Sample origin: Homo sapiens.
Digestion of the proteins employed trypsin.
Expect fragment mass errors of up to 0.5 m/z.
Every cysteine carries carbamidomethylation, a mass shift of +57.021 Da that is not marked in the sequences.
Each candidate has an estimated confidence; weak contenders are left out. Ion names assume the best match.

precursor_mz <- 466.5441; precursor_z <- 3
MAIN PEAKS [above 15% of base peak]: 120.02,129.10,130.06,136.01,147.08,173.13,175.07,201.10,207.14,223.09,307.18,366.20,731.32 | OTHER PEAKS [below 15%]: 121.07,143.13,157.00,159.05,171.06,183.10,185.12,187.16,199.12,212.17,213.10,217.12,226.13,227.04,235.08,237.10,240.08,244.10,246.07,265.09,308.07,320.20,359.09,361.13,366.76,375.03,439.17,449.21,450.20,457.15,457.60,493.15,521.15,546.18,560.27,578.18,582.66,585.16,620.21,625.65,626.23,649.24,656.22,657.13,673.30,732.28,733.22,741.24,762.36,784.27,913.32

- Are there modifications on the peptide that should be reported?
  Nope.

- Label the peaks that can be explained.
  120.02 imm. F | 136.01 imm. Y | 129.10 y1-H2O | 147.08 y1 | 307.18 y2 | 207.14 a2 | 159.05 imm. W | 457.60 y6++ | 217.12 b2-H2O | 626.23 b9++ or y9++ | 784.27 y5 | 546.18 b8++ | 913.32 y6 | 235.08 b2 | 493.15 y3 | 656.22 y4

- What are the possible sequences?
  FSSYEKYWCK
Chance of being right: 0.99
Other candidates: none

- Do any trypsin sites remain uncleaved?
  The missed-cleavage count is 1, with no cut after K6.

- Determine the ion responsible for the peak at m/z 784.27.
  At m/z 784.27: y5, corresponding to the last 5 residues (KYWCK), charge 1+.